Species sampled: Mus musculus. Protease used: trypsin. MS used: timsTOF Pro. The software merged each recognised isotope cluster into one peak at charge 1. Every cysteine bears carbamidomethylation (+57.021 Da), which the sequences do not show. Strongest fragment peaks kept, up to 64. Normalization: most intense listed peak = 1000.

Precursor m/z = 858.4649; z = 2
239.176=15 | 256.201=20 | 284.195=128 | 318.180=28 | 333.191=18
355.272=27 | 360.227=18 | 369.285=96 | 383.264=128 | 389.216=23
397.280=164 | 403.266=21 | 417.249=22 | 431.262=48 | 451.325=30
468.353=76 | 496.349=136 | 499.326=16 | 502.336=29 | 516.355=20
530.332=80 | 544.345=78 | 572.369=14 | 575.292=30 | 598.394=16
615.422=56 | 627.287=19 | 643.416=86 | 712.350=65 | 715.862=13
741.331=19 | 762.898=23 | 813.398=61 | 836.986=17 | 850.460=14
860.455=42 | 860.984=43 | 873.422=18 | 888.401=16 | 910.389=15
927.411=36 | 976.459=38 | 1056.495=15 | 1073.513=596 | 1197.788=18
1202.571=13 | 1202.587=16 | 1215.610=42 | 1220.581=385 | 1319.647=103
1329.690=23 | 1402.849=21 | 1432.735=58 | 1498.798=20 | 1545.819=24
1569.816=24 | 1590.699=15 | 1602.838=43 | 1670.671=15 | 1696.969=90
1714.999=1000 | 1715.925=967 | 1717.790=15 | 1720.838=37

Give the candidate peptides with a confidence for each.
LGLLVFPYTHQNWK (firm, 99%)

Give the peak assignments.
a(3) at 256.201; b(3) at 284.195; y(2) at 333.191; internal-LVF at 360.227; a(4) at 369.285; internal-GLLV at 383.264; b(4) at 397.280; a(5) at 468.353; b(5) at 496.349; y(4) at 575.292; a(6) at 615.422; internal-PYTHQ at 627.287; b(6) at 643.416; y(5) at 712.350; internal-PYTHQN at 741.331; y(6) at 813.398; y(7) at 976.459; y(8)-NH3 at 1056.495; y(8) at 1073.513; y(9)-H2O at 1202.571; y(9) at 1220.581; y(10) at 1319.647; y(11) at 1432.735; y(12) at 1545.819; b(13) at 1569.816; y(13) at 1602.838; parent at 1715.925

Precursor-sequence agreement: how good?
The expected m/z is 858.4670, making the error -2.5 ppm.